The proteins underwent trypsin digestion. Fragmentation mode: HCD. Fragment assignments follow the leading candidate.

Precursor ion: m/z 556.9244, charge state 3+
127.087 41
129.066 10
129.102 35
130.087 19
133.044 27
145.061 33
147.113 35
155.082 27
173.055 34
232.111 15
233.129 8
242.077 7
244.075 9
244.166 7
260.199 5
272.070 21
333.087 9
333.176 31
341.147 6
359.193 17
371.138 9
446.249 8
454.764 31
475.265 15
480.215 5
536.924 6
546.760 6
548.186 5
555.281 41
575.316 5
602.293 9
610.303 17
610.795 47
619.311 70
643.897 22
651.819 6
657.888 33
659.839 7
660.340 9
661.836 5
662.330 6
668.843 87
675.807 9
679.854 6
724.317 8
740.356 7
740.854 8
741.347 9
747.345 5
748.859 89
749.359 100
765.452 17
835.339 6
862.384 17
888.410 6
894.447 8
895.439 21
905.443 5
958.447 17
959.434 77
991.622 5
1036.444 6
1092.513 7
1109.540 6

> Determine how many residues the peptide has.
The peptide has 13 residues.

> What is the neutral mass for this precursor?
1667.751 Da, where the mass equals 3 times (m/z − 1.00728).

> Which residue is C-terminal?
K = lysine.

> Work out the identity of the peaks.
147.113: y1; 333.176: y3; 575.316: y5; 475.265: y8^2+; 555.281: y9^2+; 619.311: y10^2+; 668.843: y11^2+; 748.859: y12^2+; 173.055: b1; 333.087: b2; 129.102: y1-H2O; 130.087: y1-NH3; 610.303: y10-H2O^2+; 610.795: y10-NH3^2+; 659.839: y11-H2O^2+; 145.061: a1; 133.044: immonium C(cam); 660.340: y11-H2O^2+ 13C; 749.359: y12^2+ 13C

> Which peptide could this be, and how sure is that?
  (+43.01)-EC(+57.02)VQC(+57.02)RAFNKGEK: almost certain

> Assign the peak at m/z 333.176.
Identity of m/z 333.176: y3 - the last 3 residues (GEK), charge 1+.

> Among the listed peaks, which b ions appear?
b1 and b2.